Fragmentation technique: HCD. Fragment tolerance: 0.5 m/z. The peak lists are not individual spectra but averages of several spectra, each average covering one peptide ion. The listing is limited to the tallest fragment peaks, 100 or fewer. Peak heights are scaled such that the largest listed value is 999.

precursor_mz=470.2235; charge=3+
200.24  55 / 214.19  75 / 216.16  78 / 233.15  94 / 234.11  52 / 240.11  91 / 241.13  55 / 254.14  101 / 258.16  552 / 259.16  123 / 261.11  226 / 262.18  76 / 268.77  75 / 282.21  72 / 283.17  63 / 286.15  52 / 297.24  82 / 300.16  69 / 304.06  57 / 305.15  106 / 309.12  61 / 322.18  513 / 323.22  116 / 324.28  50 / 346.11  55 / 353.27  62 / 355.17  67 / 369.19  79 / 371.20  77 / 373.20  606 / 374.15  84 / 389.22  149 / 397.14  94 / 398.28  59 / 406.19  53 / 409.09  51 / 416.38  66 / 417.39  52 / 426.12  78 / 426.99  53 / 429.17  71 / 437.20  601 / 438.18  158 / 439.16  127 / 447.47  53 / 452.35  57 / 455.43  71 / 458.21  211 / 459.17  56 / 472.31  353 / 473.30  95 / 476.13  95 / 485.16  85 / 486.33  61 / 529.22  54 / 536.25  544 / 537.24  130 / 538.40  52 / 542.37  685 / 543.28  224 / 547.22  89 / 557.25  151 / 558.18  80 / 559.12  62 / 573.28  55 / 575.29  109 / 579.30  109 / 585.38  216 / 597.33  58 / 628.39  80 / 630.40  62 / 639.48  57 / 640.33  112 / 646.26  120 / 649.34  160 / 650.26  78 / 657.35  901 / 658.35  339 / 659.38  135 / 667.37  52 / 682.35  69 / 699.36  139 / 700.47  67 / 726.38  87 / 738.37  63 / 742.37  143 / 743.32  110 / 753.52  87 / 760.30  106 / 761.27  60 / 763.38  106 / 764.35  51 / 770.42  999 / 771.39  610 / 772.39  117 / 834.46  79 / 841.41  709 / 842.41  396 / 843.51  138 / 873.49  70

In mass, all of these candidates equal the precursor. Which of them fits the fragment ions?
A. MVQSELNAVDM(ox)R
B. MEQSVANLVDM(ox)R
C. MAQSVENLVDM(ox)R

Choose B, MEQSVANLVDM(ox)R. Ion types: b and y; matched: 10 for A, 16 for B and 10 for C.

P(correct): 99%
Fragment annotation: {"437.20": "y3", "536.25": "y4", "322.18": "y2", "261.11": "b2", "458.21": "b4-H2O or y8-H2O^2", "649.34": "y5", "438.18": "y3 M+1", "557.25": "b5-H2O", "389.22": "b3", "742.37": "b7-H2O", "537.24": "y4 M+1", "646.26": "b6", "575.29": "b5", "305.15": "y2-NH3", "760.30": "b7", "763.38": "y6", "476.13": "b4", "233.15": "a2", "547.22": "a5", "834.46": "y7", "650.26": "y5 M+1", "371.20": "b3-H2O", "873.49": "b8", "761.27": "b7 M+1", "764.35": "y6 M+1"}